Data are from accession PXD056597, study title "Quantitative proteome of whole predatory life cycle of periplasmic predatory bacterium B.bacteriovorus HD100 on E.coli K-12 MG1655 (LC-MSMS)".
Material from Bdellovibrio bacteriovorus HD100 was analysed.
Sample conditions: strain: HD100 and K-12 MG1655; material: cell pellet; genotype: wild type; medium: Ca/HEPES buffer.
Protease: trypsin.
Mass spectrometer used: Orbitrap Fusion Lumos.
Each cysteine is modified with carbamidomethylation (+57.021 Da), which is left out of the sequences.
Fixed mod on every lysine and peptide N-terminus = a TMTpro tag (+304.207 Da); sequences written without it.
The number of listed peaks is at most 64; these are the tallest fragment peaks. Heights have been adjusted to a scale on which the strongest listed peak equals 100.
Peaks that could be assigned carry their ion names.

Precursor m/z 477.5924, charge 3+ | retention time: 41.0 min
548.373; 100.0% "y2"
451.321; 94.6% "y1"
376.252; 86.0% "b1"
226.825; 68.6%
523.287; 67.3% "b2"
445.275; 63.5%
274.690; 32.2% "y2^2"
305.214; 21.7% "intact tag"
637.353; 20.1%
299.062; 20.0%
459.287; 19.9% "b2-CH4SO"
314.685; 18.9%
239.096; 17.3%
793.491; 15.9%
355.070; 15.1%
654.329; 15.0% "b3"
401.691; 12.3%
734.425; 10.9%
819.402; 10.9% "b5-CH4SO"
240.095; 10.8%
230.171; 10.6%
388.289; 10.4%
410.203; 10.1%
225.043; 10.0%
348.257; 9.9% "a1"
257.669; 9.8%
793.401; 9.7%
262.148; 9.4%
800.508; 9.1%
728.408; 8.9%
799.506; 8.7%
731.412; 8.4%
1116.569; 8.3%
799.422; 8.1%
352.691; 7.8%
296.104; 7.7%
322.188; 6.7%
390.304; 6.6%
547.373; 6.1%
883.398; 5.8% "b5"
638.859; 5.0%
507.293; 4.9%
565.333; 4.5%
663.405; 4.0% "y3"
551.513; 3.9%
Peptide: AM[Oxidation]MNDPK
P(correct): 95%
Molecular formula: C48[13C]14H105N11[15N]4O18S2
Theoretical neutral mass: 1429.7555 Da
Intensity explained: 51%
Cleavages seen: 6 of 6
Protein match: RNA signal recognition particle (ybaA, Q6MH99)
Protein positions: 86-92
Order not fixed by the main ion series: none